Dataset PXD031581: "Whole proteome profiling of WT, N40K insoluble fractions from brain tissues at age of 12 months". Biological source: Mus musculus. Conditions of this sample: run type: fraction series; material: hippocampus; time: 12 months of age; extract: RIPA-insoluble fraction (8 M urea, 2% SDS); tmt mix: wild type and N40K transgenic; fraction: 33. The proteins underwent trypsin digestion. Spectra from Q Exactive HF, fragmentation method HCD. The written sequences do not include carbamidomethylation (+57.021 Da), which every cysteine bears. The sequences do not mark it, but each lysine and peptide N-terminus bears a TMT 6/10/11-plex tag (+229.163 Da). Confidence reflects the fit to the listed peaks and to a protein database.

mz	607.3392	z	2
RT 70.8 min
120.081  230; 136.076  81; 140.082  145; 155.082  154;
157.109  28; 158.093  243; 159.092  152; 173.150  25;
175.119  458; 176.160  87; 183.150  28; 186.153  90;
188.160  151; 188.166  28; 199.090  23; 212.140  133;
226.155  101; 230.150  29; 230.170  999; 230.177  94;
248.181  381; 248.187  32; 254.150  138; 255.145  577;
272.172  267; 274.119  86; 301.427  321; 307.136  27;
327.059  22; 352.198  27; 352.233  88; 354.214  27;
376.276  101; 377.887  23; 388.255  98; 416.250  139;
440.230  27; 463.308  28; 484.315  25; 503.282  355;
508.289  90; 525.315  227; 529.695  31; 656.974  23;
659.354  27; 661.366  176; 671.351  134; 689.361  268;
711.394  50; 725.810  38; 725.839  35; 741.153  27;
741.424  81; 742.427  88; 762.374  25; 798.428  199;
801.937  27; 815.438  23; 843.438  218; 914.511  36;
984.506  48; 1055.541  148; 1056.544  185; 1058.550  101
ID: WSWPGVPR [0.99]
Calculated mass: 1212.6607 Da; Share of listed intensity explained: 61%; From protein: TBC1 domain family, member 22B (Tbc1d22b, Q80VE5); Observed mass: 1212.664 Da; Residues whose order the peaks leave open: P4-G5
Identified fragments:
155.082 internal PG
157.109 y1-H2O
158.093 y1-NH3
159.092 Imm-W
175.119 y1
230.170 tag ion
254.150 internal PGV
255.145 y2-NH3
272.172 y2
274.119 internal SW
354.214 y3-NH3
388.255 a1
416.250 b1
440.230 internal WPGV
503.282 b2
508.289 y5-NH3
525.315 y5
661.366 a3
671.351 b3-H2O
689.361 b3
711.394 y6
798.428 y7
815.438 a5
843.438 b5